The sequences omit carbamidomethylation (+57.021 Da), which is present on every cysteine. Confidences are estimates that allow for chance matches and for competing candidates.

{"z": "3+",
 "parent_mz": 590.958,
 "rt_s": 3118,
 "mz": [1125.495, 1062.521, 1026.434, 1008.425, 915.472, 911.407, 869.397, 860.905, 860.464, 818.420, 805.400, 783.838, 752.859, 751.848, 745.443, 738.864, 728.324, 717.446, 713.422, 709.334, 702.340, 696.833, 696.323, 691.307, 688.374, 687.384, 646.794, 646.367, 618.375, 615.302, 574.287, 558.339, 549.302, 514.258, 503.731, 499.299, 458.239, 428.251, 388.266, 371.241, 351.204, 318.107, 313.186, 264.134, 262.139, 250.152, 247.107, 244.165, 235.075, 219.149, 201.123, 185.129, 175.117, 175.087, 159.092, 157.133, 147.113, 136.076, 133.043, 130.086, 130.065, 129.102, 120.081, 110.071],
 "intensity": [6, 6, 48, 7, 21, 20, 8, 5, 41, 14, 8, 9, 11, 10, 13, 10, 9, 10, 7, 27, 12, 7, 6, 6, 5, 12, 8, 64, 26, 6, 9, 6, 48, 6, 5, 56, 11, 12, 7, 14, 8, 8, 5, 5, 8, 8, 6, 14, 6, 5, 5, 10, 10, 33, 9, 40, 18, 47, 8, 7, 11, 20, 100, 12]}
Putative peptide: RTIQFVDW(+15.99)CPTGFK
Probability correct: 90%
Other possibilities: none
Mods: oxidation on W8 | Elemental formula: C81H119N21O22S | Bond coverage: 9 of 13 | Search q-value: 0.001 | Measured neutral mass: 1769.852 Da | Residues whose order the peaks leave open: R1-I3, P10-T11, G12-F13
Peak annotations: 120.081 -> imm F, 129.102 -> y1-H2O, 130.086 -> y1-NH3, 133.043 -> imm C(cam), 147.113 -> y1, 159.092 -> imm W, 250.152 -> b4++, 318.107 -> DW(+15.99) internal, 351.204 -> y3, 371.241 -> b3, 499.299 -> b4, 549.302 -> y5, 618.375 -> a5, 646.367 -> b5, 709.334 -> y6, 745.443 -> b6, 860.464 -> b7, 911.407 -> y7, 1008.425 -> y8-H2O, 1026.434 -> y8, 1125.495 -> y9

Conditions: Species listed for the study: Homo sapiens and Mus musculus. Experimental condition: strain: C57BL/6; material: cerebellum; genotype: Sacs knockout; extract: whole tissue lysate (8 M urea); method: Orbitrap Exploris 480. Digest: trypsin. The experiment used HCD for fragmentation.